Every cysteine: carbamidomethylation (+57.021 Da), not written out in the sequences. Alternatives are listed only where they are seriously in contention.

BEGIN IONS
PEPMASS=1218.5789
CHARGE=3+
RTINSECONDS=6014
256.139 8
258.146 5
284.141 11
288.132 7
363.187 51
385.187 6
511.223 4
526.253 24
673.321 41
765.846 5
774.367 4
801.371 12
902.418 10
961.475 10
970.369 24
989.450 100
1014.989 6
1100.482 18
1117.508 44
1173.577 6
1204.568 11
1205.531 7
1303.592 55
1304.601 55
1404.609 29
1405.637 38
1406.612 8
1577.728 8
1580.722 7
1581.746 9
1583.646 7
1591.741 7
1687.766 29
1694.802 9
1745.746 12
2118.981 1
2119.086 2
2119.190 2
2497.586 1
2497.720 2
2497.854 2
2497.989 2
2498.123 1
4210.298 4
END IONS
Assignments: 363.19 y3, 526.25 y4, 673.32 y5, 801.37 y6, 902.42 y7, 989.45 y8, 1117.51 y9, 1303.59 y10, 1687.77 y13, 1404.61 y24++, 961.48 b8, 1204.57 b10, 1580.72 b14, 258.15 y2-H2O, 1100.48 y9-NH3, 1405.64 b12-NH3, 1745.75 b30-NH3++, 288.13 WT internal, 385.19 PWT internal, 1304.60 y10 iso1
Candidates:
#1 FKLQDLTDQDFASAIESGPWTWQSTQFYSEK 0.90
PTMs: none; Elemental formula: C167H237N39O54; Monoisotopic mass: 3652.6998 Da; Error: +4.1 ppm; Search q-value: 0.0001; From protein: Serine peptidase (SMACR_09286, A0A8S8ZHI9); Taxon: Sordaria macrospora; Precursor neutral mass: 3652.715 Da; Order not fixed by the main ion series: F1-T7, Q9-D10, F11-A14, I15-G18, P19-T21, S29-K31

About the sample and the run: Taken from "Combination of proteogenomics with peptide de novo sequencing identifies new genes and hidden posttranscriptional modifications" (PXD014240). Taxon: Sordaria macrospora. Recorded for this sample: strain: R19027 (wild type); genotype: wild type; genome: PRJNA391581; material: mycelium; time: 7 days; medium: BMM liquid medium; method: trypsin digestion, pH 8. Protease: trypsin.